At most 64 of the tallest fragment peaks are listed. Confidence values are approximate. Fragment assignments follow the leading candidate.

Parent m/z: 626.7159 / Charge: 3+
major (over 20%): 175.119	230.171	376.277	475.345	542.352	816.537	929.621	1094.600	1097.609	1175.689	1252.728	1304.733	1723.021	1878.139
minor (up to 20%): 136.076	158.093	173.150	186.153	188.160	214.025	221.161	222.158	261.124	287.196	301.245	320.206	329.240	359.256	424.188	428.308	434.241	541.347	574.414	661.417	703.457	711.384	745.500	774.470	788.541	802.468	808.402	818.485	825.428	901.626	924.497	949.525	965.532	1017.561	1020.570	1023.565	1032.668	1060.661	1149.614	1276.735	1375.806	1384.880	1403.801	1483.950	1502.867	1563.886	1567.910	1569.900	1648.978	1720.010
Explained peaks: 376.277 y(1) | 475.345 y(2) | 574.414 y(3) | 703.457 y(4) | 818.485 y(5) | 949.525 y(6) | 287.196 b(1) | 745.500 b(3) | 816.537 b(4) | 929.621 b(5) | 1060.661 b(6) | 1175.689 b(7) | 1304.733 b(8) | 1403.801 b(9) | 1502.867 b(10) | 788.541 a(4) | 901.626 a(5) | 1032.668 a(6) | 1276.735 a(8) | 1375.806 a(9) | 1878.139 prec | 230.171 intact tag
Call: [+229.1629]-GTK[+229.1629]ALMDEVVK[+229.1629]
Confidence: confident, 99%
Not ruled out: -
Modified residues: a TMT 6/10/11-plex tag on the N-terminus, a TMT 6/10/11-plex tag on K3 and a TMT 6/10/11-plex tag on K11
Formula: C75[13C]12H151N16[15N]3O23S
Mass error: -0.3 ppm
Bond coverage: 9 of 10
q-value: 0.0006
Source protein: Phosphoglycerate kinase 1 (PGK1, P00558)
Protein's organism: Homo sapiens
Residues the ladder does not order: T2-K3

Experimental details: The biological source of the sample is Homo sapiens. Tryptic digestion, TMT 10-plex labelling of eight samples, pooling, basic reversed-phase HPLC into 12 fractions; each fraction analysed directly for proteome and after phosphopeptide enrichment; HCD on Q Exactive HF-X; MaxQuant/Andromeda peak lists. Sample conditions: strain: iPSC line with NKX2-1 GFP and SFTPC tdTomato reporters; material: iPSC-derived alveolar epithelial type 2 cells; genotype: doxycycline-inducible KRAS G12D in AAVS1; extract: whole proteome; tmt mix: doxycycline vs vehicle. The protease used was trypsin. Instrument: Q Exactive HF-X. Peaks come from MaxQuant's processed lists, in which most multiply charged fragments are given as 1+.